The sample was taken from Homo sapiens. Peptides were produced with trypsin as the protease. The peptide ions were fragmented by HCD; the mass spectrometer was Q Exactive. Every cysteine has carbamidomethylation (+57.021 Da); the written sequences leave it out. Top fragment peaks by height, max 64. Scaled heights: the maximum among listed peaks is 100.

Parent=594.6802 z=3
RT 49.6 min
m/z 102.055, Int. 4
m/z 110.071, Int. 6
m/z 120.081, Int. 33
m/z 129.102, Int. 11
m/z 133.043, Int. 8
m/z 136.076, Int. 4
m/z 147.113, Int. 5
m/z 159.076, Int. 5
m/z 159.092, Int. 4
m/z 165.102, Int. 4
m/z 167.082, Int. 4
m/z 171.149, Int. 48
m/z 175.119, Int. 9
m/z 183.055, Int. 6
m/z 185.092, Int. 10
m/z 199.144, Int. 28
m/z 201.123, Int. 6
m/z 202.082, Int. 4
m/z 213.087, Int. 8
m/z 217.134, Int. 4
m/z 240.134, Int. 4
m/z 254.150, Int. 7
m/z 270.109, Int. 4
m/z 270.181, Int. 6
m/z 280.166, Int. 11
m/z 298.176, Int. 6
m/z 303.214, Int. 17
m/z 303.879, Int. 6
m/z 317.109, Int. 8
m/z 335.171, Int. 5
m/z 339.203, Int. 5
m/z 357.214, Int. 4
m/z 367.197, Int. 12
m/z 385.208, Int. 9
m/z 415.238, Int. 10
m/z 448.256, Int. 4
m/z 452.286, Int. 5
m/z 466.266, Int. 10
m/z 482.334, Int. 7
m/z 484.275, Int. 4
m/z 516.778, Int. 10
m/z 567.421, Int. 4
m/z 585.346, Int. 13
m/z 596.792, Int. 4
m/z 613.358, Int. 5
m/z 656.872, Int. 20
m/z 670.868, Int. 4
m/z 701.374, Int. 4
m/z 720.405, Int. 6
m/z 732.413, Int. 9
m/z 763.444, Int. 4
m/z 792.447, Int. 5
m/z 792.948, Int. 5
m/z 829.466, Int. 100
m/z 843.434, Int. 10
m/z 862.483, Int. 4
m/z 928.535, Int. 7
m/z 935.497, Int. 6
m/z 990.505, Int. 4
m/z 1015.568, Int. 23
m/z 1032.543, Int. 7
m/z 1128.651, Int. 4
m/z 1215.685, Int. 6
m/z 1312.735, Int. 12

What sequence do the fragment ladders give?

For precursor m/z 594.6802 and charge 3+: neutral mass 1781.019 Da.

The y series goes from the C-terminus, and its starting value is water plus a proton (19.018):
y1 147.113: +128.095 = K
y(n) 585.346: +438.233 = an unread stretch
y(n) 732.413: +147.067 = F
y(n) 829.466: +97.053 = P
y(n) 928.535: +99.069 = V
y(n) 1015.568: +87.033 = S
y(n) 1128.651: +113.083 = L/I
y(n) 1215.685: +87.034 = S
y(n) 1312.735: +97.050 = P
Intact peptide (MH+) less the final y ion: 469.29 = an unread stretch

b ladder from the N-terminus, baseline proton = 1.007:
b2 199.144: +198.137 = perhaps V + V
b3 270.181: +71.037 = A
b4 357.214: +87.033 = S

From b 357.214, y 1312.735 and the neutral mass: 113.08 = L/I

That gives [198.137 Da]ASLPSLSVPF[438.233 Da]K; these steps do not settle the rest. Any L could be I.

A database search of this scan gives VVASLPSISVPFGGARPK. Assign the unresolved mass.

- VV: calculated 198.137, observed 198.137
- GGARP: calculated 438.234, observed 438.233
Total: 1781.020 Da calculated, 1781.019 Da from the precursor.

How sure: secure
Fragment annotation: [(120.081, "F immonium"), (129.102, "y1-18"), (147.113, "y1"), (159.076, "int(AS)"), (167.082, "int(PS-18)"), (171.149, "a2"), (185.092, "int(PS)"), (199.144, "b2"), (201.123, "int(SL)"), (270.181, "b3"), (280.166, "int(SLP-18)"), (298.176, "int(SLP)"), (339.203, "b4-18"), (357.214, "b4"), (385.208, "int(SLPS)"), (415.238, "y8(2+)"), (452.286, "b5-18"), (484.275, "int(PSISV)"), (585.346, "y6"), (656.872, "y13(2+)"), (732.413, "y7"), (792.447, "y16(2+)"), (792.948, "y16(2+)+i"), (829.466, "y8"), (928.535, "y9"), (1015.568, "y10"), (1128.651, "y11"), (1215.685, "y12"), (1312.735, "y13")]